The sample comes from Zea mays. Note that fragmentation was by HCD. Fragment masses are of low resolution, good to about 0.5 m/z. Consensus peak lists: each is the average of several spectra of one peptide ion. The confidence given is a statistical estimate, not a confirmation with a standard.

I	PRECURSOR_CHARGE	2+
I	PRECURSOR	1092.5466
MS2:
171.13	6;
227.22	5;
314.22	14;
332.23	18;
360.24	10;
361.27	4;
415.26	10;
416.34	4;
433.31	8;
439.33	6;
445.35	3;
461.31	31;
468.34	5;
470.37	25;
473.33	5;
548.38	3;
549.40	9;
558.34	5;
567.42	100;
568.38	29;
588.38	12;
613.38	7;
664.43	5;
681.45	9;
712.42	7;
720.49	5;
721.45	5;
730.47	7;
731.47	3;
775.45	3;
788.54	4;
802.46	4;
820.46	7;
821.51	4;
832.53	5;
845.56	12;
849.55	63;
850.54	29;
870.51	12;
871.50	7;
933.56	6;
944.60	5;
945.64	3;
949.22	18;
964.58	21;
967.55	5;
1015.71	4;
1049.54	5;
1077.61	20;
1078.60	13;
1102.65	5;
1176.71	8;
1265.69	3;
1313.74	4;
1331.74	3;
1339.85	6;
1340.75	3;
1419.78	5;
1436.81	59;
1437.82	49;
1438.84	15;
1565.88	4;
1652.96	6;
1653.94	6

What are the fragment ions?
171.13 = b(2)-H2O, 470.37 = y(4), 549.40 = y(5)-H2O, 567.42 = y(5), 568.38 = y(5) isotope, 664.43 = y(6)-NH3, 681.45 = y(6), 720.49 = a(7), 730.47 = b(7)-H2O, 731.47 = b(7)-H2O isotope, 832.53 = y(8)-NH3, 845.56 = b(8), 849.55 = y(8), 850.54 = y(8) isotope, 949.22 = y(17)^2, 964.58 = y(9), 1077.61 = y(10), 1078.60 = y(10) isotope, 1176.71 = y(11), 1339.85 = y(12), 1340.75 = y(12) isotope, 1419.78 = y(13)-NH3, 1436.81 = y(13), 1437.82 = y(13) isotope, 1565.88 = y(14), 1652.96 = y(15), 1653.94 = y(15) isotope

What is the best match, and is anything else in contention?
STVPFSEPYVIDPANPPPEK
Conf.: high

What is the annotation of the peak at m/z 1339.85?
Identity of m/z 1339.85: y(12) - the last 12 residues (YVIDPANPPPEK), charge 1+.

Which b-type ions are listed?
b8.

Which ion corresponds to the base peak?
The m/z 567.42 peak is y(5), meaning the last 5 residues (PPPEK), charge 1+.

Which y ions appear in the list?
y4, y5, y6, y8, y9, y10, y11, y12, y13, y14, y15 and y17.